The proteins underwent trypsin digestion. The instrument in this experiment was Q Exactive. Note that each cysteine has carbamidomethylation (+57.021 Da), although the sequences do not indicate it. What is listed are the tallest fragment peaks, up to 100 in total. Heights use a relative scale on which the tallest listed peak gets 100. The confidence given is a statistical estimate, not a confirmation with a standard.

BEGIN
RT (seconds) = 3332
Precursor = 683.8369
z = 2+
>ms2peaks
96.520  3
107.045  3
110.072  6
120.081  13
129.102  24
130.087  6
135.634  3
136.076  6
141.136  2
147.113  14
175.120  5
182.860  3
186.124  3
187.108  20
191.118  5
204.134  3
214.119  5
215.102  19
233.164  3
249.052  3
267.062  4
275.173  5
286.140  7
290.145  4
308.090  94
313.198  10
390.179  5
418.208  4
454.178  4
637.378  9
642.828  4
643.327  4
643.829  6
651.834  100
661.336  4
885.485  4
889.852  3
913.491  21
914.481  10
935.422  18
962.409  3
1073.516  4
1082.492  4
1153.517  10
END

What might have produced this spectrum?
{"RGVPLNFECM(+15.99)K": "99%"}

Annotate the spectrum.
- imm F, 120.08
- y1-18, 129.10
- y1-17, 130.09
- y1, 147.11
- b3, 313.20
- y3-64, 390.18
- y3, 454.18
- b6, 637.38
- precursor-64^2, 651.83
- b8, 913.49
- b9, 1073.52
Probably co-isolated: DVAFGCNETVAGK/2 at m/z 684.32, with y2 204.13, b2 215.10, y3 275.17, b3 286.14, y9 935.42, y10 1082.49